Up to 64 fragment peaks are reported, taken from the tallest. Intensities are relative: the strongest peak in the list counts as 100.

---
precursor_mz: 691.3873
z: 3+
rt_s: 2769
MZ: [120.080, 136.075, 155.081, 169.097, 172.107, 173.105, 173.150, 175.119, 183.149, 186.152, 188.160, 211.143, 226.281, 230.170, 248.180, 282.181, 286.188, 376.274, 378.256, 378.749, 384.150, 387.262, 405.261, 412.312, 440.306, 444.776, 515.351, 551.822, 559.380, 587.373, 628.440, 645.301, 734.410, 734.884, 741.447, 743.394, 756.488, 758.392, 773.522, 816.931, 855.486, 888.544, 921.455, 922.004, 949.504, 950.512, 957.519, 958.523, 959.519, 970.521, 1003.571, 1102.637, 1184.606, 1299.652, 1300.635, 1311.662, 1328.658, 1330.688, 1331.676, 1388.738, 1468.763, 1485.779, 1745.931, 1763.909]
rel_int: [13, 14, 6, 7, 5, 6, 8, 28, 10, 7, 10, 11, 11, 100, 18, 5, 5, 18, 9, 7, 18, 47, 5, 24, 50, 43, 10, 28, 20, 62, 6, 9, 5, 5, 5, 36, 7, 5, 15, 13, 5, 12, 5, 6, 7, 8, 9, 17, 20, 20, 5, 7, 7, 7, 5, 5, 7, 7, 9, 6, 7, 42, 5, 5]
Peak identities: 120.080: immonium F | 155.081: PG internal | 175.119: y1 | 230.170: whole tag | 378.749: y4-NH3(2+) | 384.150: PGND internal | 387.262: y4(2+) | 412.312: a2 | 440.306: b2 | 444.776: y5(2+) | 515.351: y2-NH3 | 551.822: y7(2+) | 559.380: a3 | 587.373: b3 | 734.884: y11-NH3(2+) | 741.447: b5 | 743.394: y11(2+) | 756.488: y4-NH3 | 773.522: y4 | 816.931: y12(2+) | 855.486: b6 | 888.544: y5 | 970.521: b7 | 1003.571: y6 | 1102.637: y7 | 1184.606: b9 | 1388.738: y10 | 1468.763: y11-NH3 | 1485.779: y11 | 1745.931: y13
Peptide candidates:
1. [TMT6plex]-PLFPGNDVDDQLK[TMT6plex]R | 99%
Modified residues: a TMT 6/10/11-plex tag on the N-terminus and a TMT 6/10/11-plex tag on K13 | Molecular formula: C87[13C]8H152N22[15N]2O27 | Precursor error: -3.2 ppm | Explained intensity: 69% | Bond coverage: 11 of 13 | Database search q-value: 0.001 | Protein match: Cyclin-dependent kinase 5 (CDK5, Q00535) | Location: 201-214 | Species: Homo sapiens | Measured neutral mass: 2071.140 Da

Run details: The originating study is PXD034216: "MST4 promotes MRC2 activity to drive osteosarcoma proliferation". The sample analysed here came from Homo sapiens. Recorded for this sample: strain: SaOS-2; material: osteosarcoma cells; tmt mix: MST4 overexpression and empty vector control, three replicates each. Digestion enzyme: trypsin. Which instrument and fragmentation? Orbitrap Fusion and HCD.